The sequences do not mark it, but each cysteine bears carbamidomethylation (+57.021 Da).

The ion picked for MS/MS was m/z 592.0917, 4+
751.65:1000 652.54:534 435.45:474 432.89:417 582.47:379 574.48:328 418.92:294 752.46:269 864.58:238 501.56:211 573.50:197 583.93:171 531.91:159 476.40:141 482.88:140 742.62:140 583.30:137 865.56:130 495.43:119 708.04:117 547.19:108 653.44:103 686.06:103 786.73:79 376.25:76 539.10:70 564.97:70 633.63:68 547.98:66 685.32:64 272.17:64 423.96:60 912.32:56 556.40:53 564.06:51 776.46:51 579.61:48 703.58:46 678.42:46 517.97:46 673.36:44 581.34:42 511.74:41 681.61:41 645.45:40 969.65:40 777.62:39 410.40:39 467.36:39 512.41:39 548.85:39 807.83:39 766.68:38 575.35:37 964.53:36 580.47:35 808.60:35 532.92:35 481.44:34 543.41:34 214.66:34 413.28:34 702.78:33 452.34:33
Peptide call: RQKPGALLPTPIAAPPVDDRPR 99%
Modifications: none; Calculated mass: 2364.3390 Da; Mass error: -0.6 ppm; Cleavages seen: 7 of 21; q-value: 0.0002
Fragment ions: 413.28 (b3) | 432.89 (b8++) | 435.45 (y12+++) | 476.40 (y8++) | 501.56 (y14+++) | 531.91 (b10++) | 543.41 (y4) | 547.19 (y10++) | 652.54 (y12++) | 708.04 (b14++) | 742.62 (y14-H2O++) | 751.65 (y14++) | 864.58 (b8 or y16++) | 969.65 (b19++)

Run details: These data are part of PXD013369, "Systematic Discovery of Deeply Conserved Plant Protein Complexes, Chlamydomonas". Sample from Chlamydomonas reinhardtii. Sample details: run type: fraction series; strain: UTEX 2337 (cell wall-less); material: whole cells; extract: nuclear extract (CelLytic PN kit); method: size exclusion fractionation (BioSep-SEC-s4000), Orbitrap Fusion; fraction: 27. The digestion used trypsin. Fragments were measured at unit resolution, so match them within 0.5 m/z.